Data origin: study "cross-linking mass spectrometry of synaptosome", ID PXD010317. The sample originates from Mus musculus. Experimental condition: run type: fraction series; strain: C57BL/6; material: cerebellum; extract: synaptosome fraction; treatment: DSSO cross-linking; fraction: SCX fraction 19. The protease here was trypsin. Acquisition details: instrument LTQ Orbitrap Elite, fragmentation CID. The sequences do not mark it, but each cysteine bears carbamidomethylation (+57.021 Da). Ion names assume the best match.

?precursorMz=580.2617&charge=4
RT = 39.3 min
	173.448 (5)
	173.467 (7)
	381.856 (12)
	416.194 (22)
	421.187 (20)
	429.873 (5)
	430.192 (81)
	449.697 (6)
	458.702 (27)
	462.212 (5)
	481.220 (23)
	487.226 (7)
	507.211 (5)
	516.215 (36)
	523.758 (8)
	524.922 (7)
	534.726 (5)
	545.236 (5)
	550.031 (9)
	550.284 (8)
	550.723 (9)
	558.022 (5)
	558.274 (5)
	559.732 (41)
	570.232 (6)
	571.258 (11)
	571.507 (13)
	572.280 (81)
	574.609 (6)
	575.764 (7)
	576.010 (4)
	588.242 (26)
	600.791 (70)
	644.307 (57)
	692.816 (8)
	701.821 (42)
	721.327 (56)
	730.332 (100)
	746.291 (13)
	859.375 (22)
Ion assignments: [(523.758, "y10++"), (572.280, "y11++ +P"), (381.856, "y11+++"), (600.791, "y12++ +G"), (644.307, "y13++ +S"), (429.873, "y13+++"), (701.821, "y14++ +D"), (730.332, "y15++ +G"), (487.226, "y15+++"), (524.922, "y16+++ +L"), (746.291, "b7+"), (859.375, "b8+ +L"), (430.192, "b8++"), (458.702, "b9++ +G"), (516.215, "b10++ +D"), (559.732, "b11++ +S"), (588.242, "b12++ +G"), (692.816, "y14-H2O++"), (721.327, "y15-H2O++"), (421.187, "b8-H2O++"), (449.697, "b9-H2O++"), (507.211, "b10-H2O++"), (550.723, "b11-H2O++"), (575.764, "precursor-H2O++++"), (576.010, "precursor-NH3++++")]
Best hit: AREGDCGLGDSGPPGTSGRDNSR
Confidence in the match: probable
Modifications: only the fixed ones | Calculated mass: 2317.0101 Da | Cleavages seen: 7 of 22 | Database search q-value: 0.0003 | Measured neutral mass: 2317.018 Da | Residues whose order the peaks leave open: A1-G7, P14-R23